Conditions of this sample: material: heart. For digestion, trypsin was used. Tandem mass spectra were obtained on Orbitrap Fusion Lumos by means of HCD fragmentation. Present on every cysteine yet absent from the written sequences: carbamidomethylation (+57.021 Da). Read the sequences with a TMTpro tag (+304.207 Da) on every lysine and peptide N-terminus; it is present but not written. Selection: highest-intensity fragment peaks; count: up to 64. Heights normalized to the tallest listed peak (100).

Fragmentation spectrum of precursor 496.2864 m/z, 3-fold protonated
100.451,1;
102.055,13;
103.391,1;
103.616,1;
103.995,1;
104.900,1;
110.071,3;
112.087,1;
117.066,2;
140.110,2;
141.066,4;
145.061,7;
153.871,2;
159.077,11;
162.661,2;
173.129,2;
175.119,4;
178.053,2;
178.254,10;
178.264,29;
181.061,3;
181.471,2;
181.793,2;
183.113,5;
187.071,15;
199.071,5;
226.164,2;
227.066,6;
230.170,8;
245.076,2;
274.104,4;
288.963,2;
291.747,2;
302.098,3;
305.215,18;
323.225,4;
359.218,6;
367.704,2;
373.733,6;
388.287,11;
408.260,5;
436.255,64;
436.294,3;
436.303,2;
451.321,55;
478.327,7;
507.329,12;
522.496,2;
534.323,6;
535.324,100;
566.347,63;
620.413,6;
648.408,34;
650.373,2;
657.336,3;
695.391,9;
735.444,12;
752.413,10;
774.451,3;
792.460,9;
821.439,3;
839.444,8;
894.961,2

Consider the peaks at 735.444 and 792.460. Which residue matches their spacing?
A difference of 57.016 is observed; it matches glycine (G), residue mass 57.021.

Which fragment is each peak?
451.32 -> y1, 226.16 -> y1²⁺, 566.35 -> y2, 695.39 -> y3, 752.41 -> y4, 839.44 -> y5, 436.26 -> b1, 535.32 -> b2, 648.41 -> b3, 735.44 -> b4, 792.46 -> b5, 367.70 -> y4-H2O²⁺, 821.44 -> y5-H2O, 774.45 -> b5-H2O, 408.26 -> a1, 507.33 -> a2, 620.41 -> a3, 117.07 -> internal SG-CO, 145.06 -> internal SG, 159.08 -> internal GE-CO, 187.07 -> internal GE, 227.07 -> internal ED-H2O, 245.08 -> internal ED, 274.10 -> internal SGE, 302.10 -> internal GED, 102.06 -> E immonium, 305.22 -> cleaved tag

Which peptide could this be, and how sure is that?
1. MVLSGEDK	high, 99%

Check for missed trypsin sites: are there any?
Zero missed sites.